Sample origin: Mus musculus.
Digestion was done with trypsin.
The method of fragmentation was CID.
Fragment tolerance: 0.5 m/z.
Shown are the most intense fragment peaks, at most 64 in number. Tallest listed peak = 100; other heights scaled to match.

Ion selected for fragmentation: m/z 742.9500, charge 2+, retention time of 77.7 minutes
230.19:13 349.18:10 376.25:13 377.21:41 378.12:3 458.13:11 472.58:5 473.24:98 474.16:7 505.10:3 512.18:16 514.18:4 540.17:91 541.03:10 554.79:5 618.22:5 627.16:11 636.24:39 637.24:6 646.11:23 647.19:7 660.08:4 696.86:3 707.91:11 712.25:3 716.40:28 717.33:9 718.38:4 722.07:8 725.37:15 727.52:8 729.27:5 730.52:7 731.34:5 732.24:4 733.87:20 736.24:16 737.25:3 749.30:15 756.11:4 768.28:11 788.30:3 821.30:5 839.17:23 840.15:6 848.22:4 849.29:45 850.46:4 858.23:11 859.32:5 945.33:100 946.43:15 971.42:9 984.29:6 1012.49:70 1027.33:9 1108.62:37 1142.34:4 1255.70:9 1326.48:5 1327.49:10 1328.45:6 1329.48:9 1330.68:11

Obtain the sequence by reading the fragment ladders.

Precursor m/z = 742.9500, charge = 2+, neutral mass = 1483.885 Da.

The y-ion series, read from the C-terminus, with a start of 19.018 (water plus a proton):
y1 376.25: +357.23 = K(+229.16)
y2 473.24: +96.99 = P
y3 636.24: +163.00 = Y
y4 749.30: +113.06 = L/I
y6 945.33: +196.03 = a gap, perhaps P + V
y7 1108.62: +163.29 = Y
Last y ion to MH+: 376.27 = F with the terminal +229.16

The b-ion series, read from the N-terminus, with a start of 1.007 (one proton):
b1 377.21: +376.20 = F with the terminal +229.16
b2 540.17: +162.96 = Y
b4 736.24: +196.07 = a gap, perhaps P + V
b5 849.29: +113.05 = L/I
b6 1012.49: +163.20 = Y
Remaining mass between the last b ion and MH+ - H2O: 454.39 = a gap, perhaps K(+229.16) + P

Result: [TMT6plex]-FY<gap 196.07>LYPK[TMT6plex], incomplete where a mass is shown. L is written for L/I.

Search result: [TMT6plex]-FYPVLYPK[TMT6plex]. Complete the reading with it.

Gap 196.07 -> PV (196.121)
The peptide's calculated mass is 1483.884 Da.

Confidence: high
Labelled peaks: {"945.33": "y_6", "473.24": "y_2", "540.17": "b_2", "1012.49": "b_6", "849.29": "b_5", "377.21": "b_1", "636.24": "y_3", "1108.62": "y_7", "733.87": "precursor-H2O++", "512.18": "a_2", "736.24": "b_4", "749.30": "y_4", "946.43": "y_6 13C", "376.25": "y_1", "349.18": "a_1", "541.03": "b_2 13C", "474.16": "y_2 13C", "554.79": "y_7++", "618.22": "y_3-H2O", "821.30": "a_5", "850.46": "b_5 13C", "737.25": "b_4 13C", "378.12": "b_1 13C"}